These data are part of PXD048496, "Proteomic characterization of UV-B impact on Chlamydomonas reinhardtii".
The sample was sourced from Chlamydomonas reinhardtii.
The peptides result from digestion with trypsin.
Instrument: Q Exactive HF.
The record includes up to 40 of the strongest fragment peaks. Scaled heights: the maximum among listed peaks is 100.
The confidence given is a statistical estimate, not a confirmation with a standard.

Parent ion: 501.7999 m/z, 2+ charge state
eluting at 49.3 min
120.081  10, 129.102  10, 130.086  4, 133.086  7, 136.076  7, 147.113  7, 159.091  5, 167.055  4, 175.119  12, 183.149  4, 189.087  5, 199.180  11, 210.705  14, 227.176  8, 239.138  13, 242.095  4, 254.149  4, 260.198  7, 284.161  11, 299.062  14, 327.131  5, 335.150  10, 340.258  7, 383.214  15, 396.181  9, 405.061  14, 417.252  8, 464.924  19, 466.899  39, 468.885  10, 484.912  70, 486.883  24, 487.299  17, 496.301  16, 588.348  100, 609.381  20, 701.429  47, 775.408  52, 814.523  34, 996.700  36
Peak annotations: y(1) (175.119); y(5) (487.299); y(6) (588.348); y(7) (701.429); y(8) (814.523); b(2) (189.087); b(3)-H2O (284.161)
Ranking:
- TSLLTALAGR, 0.95
Modifications: none | Formula: C43H79N13O14 | Matched intensity: 32% | Protein match: ABC transporter domain-containing protein (CHLRE_12g547300v5, A0A2K3D6G1) | Location: 114-123 | Stretches of unproven order: T1-S2, A6-G9